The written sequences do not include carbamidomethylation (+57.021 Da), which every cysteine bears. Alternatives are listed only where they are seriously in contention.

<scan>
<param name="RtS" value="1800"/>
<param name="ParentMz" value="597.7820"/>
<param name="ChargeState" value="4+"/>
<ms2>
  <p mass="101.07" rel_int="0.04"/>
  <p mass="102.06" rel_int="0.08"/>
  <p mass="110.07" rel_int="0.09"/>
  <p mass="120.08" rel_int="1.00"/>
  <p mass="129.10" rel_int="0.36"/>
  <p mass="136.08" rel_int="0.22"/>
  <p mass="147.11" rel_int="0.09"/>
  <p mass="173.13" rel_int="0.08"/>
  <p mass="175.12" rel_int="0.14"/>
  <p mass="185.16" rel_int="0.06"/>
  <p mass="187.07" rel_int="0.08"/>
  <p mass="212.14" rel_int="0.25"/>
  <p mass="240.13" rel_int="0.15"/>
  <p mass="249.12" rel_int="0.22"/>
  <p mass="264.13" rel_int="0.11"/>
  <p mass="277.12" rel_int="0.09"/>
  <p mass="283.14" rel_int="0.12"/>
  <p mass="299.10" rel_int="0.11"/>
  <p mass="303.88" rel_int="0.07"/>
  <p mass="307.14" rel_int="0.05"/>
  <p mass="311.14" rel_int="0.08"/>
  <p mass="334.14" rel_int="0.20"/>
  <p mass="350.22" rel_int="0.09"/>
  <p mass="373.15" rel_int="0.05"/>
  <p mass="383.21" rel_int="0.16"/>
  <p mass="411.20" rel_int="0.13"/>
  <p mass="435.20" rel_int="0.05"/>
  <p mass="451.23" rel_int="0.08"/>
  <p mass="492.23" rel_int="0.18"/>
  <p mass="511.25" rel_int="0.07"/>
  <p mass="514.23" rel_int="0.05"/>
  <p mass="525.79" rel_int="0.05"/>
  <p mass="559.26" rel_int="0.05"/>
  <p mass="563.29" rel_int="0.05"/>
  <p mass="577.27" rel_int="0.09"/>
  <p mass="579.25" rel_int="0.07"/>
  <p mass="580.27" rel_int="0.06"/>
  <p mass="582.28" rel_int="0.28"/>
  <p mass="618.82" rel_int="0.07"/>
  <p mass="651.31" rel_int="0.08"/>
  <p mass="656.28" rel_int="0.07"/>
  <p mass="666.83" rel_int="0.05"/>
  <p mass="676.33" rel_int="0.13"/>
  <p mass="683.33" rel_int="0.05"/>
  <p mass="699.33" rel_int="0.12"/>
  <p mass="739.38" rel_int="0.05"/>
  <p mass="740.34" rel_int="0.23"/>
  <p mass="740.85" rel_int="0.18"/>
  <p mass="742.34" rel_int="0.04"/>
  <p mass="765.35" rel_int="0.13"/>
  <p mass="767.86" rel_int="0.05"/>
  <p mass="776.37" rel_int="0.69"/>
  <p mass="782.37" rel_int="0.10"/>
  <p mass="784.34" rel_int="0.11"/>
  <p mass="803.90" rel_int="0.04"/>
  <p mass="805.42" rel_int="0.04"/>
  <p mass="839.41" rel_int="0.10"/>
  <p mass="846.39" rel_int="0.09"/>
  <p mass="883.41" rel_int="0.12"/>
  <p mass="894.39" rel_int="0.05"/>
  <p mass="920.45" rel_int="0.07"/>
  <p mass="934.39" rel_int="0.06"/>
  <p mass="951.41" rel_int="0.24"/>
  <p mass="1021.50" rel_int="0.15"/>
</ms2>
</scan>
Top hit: FEM[Oxidation]TEQEKQSITDELKQCK
Est. probability: 0.99
Alternative assignments: none
PTMs: oxidation on M3 | Formula: C99H162N26O38S2 | Precursor error: +0.2 ppm | Matched intensity: 30% | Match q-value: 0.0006 | Protein: Sarcolemmal membrane-associated protein (SLMAP, Q14BN4) | Neutral mass: 2387.099 Da | Order not shown by the fragments: F1-E2, M3-Q6, K8-I11, E14-L15
Explained peaks: immonium F (120.08); y1-H2O (129.10); a2 (249.12); y8 (1021.50); b2 (277.12); y1 (147.11); immonium E (102.06); y8^2 (511.25); y7 (920.45); y4 (563.29); y3 (435.20); y12^2 (739.38); y2 (307.14); y11-NH3^2 (666.83); y6 (805.42); y13^2 (803.90); immonium Q (101.07)

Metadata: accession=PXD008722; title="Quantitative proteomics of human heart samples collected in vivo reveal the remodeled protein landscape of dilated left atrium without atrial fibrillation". Sample source (organism): Homo sapiens. Sample details: material: right atrium biopsy; clinical group: mitral valve regurgitation; fraction: 1. Proteins were proteolysed with trypsin. Acquisition: HCD on Q Exactive.